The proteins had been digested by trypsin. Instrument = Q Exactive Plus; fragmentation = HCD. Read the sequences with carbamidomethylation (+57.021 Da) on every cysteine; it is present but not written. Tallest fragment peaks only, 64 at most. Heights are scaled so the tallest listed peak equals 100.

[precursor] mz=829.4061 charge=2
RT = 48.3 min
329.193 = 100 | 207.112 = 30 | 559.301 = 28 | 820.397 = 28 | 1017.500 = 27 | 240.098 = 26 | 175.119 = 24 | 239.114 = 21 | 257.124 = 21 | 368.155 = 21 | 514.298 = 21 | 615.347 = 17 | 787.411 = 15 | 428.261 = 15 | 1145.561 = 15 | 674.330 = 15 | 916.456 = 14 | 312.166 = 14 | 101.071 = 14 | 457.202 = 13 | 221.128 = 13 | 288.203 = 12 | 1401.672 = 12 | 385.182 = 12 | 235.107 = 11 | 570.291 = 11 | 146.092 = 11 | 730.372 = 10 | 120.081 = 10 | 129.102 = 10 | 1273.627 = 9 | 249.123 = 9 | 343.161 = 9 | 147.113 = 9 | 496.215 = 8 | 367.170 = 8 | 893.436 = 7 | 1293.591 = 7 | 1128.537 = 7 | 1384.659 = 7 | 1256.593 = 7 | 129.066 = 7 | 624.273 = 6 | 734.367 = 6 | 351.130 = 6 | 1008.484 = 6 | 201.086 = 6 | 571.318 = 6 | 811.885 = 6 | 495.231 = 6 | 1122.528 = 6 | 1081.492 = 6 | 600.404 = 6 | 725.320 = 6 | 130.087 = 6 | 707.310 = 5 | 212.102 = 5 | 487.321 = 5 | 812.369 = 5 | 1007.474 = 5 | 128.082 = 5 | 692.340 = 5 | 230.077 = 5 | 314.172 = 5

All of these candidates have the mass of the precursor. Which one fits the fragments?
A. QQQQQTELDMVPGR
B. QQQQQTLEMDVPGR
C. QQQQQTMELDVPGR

(A)
The matched b and y ions number 13 for A, 11 for B and 10 for C.

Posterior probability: 99%
Annotation:
a1	101.07
y1	175.12
b2-H2O	239.11
b2-NH3	240.10
b2	257.12
y3-NH3	312.17
y3	329.19
b3-H2O	367.17
b3-NH3	368.16
b3	385.18
y4	428.26
b4-H2O	495.23
b4-NH3	496.22
y5	559.30
b5-NH3	624.27
y6	674.33
y12-H2O^2	692.34
b6-NH3	725.32
y7	787.41
precursor-H2O^2	820.40
y8	916.46
y9	1017.50
b9-H2O	1081.49
y10-NH3	1128.54
y10	1145.56
y11-NH3	1256.59
y11	1273.63
y12-NH3	1384.66
y12	1401.67